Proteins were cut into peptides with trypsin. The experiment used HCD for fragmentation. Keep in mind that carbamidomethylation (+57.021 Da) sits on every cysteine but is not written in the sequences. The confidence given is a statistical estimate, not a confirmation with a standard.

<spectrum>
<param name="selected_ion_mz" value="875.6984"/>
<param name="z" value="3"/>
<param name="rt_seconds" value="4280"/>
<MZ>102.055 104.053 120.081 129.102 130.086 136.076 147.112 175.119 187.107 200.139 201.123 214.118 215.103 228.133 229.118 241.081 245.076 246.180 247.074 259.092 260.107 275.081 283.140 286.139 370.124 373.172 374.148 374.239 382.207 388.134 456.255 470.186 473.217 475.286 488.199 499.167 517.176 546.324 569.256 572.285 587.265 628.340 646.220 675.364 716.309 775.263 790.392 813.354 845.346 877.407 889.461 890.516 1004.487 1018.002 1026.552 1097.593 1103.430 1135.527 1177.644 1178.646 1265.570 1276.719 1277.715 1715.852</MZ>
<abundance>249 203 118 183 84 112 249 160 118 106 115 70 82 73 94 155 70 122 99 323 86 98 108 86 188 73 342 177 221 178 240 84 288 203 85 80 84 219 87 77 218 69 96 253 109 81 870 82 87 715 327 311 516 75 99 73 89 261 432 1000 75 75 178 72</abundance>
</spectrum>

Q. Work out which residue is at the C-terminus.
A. Lysine, symbol K.

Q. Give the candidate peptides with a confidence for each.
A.
#1 GDLSDVEEEEEEEMDVDEATGAVK - 99%

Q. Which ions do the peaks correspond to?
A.
y(8): 790.392
y(10): 1004.487
y(9): 889.461
y(11): 1135.527
y(7): 675.364
imm(E): 102.055
y(1): 147.112
y(6): 546.324
b(6): 587.265
y(5): 475.286
imm(M): 104.053
internal-EEE-H2O: 370.124
y(1)-H2O: 129.102
internal-EEE: 388.134
y(4): 374.239
y(2): 246.180
b(7): 716.309
b(10): 1103.430
b(8): 845.346
b(6)-H2O: 569.256
b(3): 286.139
b(5): 488.199
y(1)-NH3: 130.086
b(5)-H2O: 470.186
internal-EEEE: 517.176
b(4): 373.172
internal-GAV: 228.133